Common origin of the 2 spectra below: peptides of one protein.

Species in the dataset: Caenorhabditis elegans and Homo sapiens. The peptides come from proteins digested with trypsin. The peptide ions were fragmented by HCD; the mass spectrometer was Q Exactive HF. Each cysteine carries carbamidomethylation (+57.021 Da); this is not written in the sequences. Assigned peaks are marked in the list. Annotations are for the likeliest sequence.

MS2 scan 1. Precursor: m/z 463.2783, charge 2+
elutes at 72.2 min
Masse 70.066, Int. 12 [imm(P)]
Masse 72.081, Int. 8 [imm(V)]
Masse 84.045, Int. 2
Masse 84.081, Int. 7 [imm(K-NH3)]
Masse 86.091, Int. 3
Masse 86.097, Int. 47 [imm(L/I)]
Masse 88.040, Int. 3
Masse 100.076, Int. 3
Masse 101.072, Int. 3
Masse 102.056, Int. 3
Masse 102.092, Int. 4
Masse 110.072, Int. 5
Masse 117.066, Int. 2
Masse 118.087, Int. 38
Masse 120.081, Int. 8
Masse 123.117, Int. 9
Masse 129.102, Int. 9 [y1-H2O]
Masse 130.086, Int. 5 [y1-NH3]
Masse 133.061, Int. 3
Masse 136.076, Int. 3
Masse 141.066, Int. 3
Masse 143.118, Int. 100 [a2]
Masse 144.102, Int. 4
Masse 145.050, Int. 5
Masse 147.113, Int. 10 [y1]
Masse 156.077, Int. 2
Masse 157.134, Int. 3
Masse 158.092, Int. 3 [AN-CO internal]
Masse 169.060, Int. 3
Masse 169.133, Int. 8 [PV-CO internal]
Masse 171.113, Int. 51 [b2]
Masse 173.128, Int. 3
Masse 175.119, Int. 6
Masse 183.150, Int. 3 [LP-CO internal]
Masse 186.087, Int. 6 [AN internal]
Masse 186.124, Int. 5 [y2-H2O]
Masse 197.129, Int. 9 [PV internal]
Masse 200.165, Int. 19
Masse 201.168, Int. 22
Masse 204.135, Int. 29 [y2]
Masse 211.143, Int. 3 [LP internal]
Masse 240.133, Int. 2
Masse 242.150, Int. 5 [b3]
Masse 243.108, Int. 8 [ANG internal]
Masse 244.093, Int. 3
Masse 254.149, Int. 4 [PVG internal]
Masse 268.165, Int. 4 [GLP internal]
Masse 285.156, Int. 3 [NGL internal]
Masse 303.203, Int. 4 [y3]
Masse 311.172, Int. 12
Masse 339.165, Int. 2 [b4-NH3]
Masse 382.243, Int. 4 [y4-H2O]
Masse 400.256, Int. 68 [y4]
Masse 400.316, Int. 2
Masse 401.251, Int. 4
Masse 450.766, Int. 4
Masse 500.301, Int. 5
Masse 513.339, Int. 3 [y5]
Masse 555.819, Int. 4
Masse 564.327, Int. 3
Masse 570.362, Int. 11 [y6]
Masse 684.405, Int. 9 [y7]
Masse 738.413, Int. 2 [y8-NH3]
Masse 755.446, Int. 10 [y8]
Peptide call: GLANGLPVGK, confident

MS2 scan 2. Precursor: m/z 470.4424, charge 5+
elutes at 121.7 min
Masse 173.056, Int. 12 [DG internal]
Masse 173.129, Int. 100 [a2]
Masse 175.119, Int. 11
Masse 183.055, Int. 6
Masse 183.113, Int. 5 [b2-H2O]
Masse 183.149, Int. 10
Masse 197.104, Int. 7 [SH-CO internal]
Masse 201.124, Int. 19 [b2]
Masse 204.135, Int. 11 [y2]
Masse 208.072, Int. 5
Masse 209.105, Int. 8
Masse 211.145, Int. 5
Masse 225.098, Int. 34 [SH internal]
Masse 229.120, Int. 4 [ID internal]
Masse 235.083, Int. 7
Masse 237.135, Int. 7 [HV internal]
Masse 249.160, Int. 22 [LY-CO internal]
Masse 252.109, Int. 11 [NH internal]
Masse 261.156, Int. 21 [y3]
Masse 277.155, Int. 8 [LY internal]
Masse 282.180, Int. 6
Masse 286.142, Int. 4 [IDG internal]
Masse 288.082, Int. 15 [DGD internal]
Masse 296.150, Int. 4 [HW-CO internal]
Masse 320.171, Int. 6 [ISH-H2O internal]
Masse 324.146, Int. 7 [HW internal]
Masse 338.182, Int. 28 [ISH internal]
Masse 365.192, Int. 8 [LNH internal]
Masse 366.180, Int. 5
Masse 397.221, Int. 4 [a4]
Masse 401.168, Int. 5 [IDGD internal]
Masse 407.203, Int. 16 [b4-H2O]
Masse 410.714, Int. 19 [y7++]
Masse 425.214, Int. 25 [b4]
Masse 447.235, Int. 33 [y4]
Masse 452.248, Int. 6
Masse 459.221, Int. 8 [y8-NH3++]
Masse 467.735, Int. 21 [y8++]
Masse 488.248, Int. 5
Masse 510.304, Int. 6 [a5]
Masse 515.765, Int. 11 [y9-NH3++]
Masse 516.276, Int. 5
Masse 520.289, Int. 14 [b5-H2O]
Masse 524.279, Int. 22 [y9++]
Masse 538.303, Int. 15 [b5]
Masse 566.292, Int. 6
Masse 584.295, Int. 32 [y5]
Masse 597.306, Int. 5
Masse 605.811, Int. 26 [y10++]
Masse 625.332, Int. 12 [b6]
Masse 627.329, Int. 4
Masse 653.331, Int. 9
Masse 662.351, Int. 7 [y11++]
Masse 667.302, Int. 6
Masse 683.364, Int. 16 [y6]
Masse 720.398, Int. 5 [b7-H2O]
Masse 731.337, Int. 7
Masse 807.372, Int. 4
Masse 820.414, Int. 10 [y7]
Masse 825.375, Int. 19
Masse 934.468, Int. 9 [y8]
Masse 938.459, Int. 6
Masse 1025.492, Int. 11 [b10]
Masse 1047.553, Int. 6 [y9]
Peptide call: SISHLSIDGDLYLNHVHWGGK, confident

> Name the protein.
32 kDa beta-galactoside-binding lectin (lec-1, P36573, Caenorhabditis elegans).

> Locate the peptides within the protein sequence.
SISHLSIDGDLYLNHVHWGGK (126-146), GLANGLPVGK (155-164).

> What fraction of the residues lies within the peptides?
Of the 279 residues in the protein, the peptides cover 31, or 11%.